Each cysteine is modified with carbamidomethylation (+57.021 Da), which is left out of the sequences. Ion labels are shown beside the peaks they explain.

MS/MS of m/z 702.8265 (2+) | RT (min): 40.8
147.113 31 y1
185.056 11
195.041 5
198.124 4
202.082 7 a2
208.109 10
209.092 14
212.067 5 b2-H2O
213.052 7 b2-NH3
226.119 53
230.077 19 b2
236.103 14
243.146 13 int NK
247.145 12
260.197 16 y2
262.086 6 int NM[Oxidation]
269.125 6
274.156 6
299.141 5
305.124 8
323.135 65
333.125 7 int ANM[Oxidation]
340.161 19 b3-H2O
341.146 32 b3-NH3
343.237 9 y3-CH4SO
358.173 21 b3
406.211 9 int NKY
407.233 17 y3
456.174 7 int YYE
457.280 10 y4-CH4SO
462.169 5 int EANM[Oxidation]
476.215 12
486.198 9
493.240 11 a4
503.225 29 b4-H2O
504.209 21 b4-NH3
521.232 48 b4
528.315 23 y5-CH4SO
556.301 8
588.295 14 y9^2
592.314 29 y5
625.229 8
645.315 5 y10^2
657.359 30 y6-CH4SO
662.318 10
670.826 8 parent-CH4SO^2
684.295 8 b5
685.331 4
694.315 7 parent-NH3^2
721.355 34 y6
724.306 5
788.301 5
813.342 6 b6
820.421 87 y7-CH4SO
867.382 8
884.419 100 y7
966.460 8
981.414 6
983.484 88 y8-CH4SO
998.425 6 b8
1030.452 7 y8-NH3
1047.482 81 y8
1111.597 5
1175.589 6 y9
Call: DNKYYEANM[Oxidation]IK, firm
Modified residues: oxidation on M9 | Elemental formula: C61H93N15O21S | Mass error: -0.5 ppm | Matched intensity: 75% | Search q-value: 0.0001 | Order not fixed by the main ion series: A7-N8

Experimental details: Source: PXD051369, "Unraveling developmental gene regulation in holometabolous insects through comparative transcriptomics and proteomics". Species sampled: Bombyx mori. Digestion: trypsin. Acquisition details: instrument Orbitrap Exploris 480, fragmentation HCD.